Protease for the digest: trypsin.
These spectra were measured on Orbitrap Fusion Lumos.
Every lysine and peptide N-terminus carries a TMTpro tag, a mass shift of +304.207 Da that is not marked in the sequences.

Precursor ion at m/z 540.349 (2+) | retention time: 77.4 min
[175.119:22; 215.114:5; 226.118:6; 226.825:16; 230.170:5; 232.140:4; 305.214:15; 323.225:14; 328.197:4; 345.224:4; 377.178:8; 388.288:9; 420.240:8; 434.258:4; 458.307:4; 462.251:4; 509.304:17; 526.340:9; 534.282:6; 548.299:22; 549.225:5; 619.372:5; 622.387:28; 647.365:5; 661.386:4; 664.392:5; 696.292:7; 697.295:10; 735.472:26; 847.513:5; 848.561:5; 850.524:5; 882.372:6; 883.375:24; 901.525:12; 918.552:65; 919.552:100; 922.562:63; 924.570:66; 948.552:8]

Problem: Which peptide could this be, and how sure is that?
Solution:
* GFILLGR, 99%

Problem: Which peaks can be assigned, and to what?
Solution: y1 (175.119), y2-NH3 (215.114), y2 (232.140), whole tag (305.214), y3-NH3 (328.197), y3 (345.224), y4 (458.307), b2 (509.304), b3 (622.387), b4 (735.472), b5 (848.561)

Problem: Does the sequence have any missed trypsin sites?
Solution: No site was missed.